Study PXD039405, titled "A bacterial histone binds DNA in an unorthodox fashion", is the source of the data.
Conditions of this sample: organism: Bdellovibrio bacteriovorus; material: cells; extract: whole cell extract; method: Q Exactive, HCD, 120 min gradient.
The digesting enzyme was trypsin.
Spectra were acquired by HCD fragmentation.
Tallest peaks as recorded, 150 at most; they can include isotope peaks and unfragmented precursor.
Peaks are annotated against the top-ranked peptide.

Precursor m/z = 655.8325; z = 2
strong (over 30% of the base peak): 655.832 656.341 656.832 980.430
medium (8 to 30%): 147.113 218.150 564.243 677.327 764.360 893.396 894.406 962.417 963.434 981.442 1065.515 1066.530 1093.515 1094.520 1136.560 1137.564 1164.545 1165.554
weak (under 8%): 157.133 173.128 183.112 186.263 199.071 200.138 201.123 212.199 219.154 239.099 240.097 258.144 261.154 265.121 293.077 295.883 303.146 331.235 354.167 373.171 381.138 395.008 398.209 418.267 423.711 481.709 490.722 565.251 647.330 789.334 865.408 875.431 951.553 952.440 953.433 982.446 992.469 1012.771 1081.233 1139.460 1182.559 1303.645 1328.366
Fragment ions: 147.113 y1, 200.138 y2-H2O, 201.123 y2-NH3, 218.150 y2, 219.154 y2 isotope, 303.146 b2-NH3, 331.235 y3, 418.267 y4, 481.709 b8-H2O^2+, 490.722 b8^2+, 564.243 b4, 565.251 b4 isotope, 647.330 precursor-NH3^2+, 655.832 precursor^2+, 677.327 b5, 764.360 b6, 865.408 a7, 893.396 b7, 894.406 b7 isotope, 952.440 a8, 962.417 b8-H2O, 980.430 b8, 981.442 b8 isotope, 982.446 b8 2nd isotope, 1093.515 b9, 1094.520 b9 isotope, 1136.560 a10, 1137.564 a10 isotope, 1164.545 b10, 1165.554 b10 isotope
Proposed sequence: YREDISESLAK
P(correct): 0.99
Other contenders: -
Modified residues: none
Elemental formula: C56H91N15O21
Calculated mass: 1309.6514 Da
Mass error: -0.7 ppm
Backbone bonds with an ion: 7 of 10
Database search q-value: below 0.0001
Observed mass: 1309.650 Da